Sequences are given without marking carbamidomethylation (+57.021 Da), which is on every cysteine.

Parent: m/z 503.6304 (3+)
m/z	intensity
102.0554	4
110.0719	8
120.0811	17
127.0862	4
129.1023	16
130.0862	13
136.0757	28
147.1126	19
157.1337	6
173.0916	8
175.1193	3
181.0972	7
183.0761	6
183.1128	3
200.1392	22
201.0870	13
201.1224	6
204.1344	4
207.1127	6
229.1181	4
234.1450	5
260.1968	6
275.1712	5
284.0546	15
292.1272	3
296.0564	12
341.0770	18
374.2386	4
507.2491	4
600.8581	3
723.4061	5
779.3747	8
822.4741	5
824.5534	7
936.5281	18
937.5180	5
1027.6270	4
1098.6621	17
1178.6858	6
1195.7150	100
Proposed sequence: EAIPALRGEVVNIK
Estimated confidence: 0.99
Formula: C67H117N19O20
Monoisotopic mass: 1507.8722 Da
Share of listed intensity explained: 52%
Backbone bonds with an ion: 8 of 13
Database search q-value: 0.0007
From protein: Titin isoform X1 (ttn.1, A0AC58GHJ4)
Location: 25373-25386
Protein's organism: Danio rerio
Precursor neutral mass: 1507.869 Da
Fragment matches:
102.0554	4	a1
110.0719	8	none
120.0811	17	none
127.0862	4	none
129.1023	16	y1-H2O
130.0862	13	y1-NH3
136.0757	28	none
147.1126	19	y1
157.1337	6	none
173.0916	8	a2
175.1193	3	none
181.0972	7	none
183.0761	6	b2-H2O
183.1128	3	none
200.1392	22	none
201.0870	13	b2
201.1224	6	int(EV-CO)
204.1344	4	none
207.1127	6	none
229.1181	4	int(EV)
234.1450	5	none
260.1968	6	y2
275.1712	5	none
284.0546	15	none
292.1272	3	none
296.0564	12	none
341.0770	18	none
374.2386	4	y3
507.2491	4	none
600.8581	3	none
723.4061	5	none
779.3747	8	none
822.4741	5	none
824.5534	7	none
936.5281	18	none
937.5180	5	b9
1027.6270	4	y9
1098.6621	17	y10
1178.6858	6	y11-NH3
1195.7150	100	y11

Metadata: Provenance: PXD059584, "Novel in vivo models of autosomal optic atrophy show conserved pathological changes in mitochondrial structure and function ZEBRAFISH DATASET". Taxonomy: Danio rerio. Sample conditions: material: larval heads. The protein sample was treated with trypsin for digestion. Data acquired on Q Exactive. Peaks come from MaxQuant's processed lists, in which most multiply charged fragments are given as 1+.